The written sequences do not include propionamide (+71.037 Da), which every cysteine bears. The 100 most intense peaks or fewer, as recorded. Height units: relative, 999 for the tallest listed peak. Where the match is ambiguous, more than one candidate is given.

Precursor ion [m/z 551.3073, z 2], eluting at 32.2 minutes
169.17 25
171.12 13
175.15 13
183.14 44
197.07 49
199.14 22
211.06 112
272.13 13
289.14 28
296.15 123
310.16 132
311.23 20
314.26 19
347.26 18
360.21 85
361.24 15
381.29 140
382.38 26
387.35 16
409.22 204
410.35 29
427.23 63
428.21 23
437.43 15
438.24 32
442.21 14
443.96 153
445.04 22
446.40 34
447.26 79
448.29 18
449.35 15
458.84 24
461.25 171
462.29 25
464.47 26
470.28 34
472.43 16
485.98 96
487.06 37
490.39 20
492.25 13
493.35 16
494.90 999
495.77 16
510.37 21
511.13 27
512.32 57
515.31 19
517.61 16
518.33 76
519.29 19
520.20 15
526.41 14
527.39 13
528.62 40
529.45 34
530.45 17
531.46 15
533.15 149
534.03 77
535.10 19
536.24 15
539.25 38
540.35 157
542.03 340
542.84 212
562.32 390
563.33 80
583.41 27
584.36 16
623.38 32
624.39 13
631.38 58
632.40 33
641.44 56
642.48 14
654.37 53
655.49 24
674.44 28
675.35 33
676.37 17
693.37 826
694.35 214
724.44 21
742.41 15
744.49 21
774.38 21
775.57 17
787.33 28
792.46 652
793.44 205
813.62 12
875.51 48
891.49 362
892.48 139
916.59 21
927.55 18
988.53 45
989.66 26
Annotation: 289.14 is y2 +NR, 360.21 is y3 +A, 461.25 is y4 +T, 562.32 is y5 +T, 693.37 is y6 +M, 792.46 is y7 +V, 891.49 is y8 +V, 988.53 is y9 +P, 494.90 is y9 2+, 211.06 is b2 +LP, 310.16 is b3 +V, 409.22 is b4 +V, 540.35 is b5 +M, 641.44 is b6 +T, 675.35 is y6-H2O, 774.38 is y7-H2O, 485.98 is y9-H2O 2+, 623.38 is b6-H2O, 724.44 is b7-H2O, 183.14 is a2, 381.29 is a4, 512.32 is a5, 542.03 is parent-H2O 2+, 361.24 is y3 isotope, 410.35 is b4 isotope, 462.29 is y4 isotope, 563.33 is y5 isotope, 624.39 is b6-H2O isotope, 642.48 is b6 isotope, 694.35 is y6 isotope, 793.44 is y7 isotope, 892.48 is y8 isotope, 989.66 is y9 isotope
Shortlist:
1) LPVVMTTANR (prob. 99%)
Mods: none; Formula: C47H84N14O14S; Theoretical neutral mass: 1100.6012 Da; Precursor mass error: -1.1 ppm; Share of listed intensity explained: 71%; Backbone bonds with an ion: 8 of 9; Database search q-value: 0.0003; Measured neutral mass: 1100.600 Da; Order taken from the database: N9-R10

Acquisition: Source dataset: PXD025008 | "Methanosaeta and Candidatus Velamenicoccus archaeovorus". Experimental condition: run type: fraction series; organism: Methanosaeta and Candidatus Velamenicoccus archaeovorus (enrichment culture); material: cells; medium: methanogenic medium with limonene as carbon source; fraction: gel slice 02. Proteins were subjected to digestion with trypsin. The instrument was LTQ Orbitrap Velos, and the fragmentation method was CID. Fragment m/z values are accurate only to about 0.5.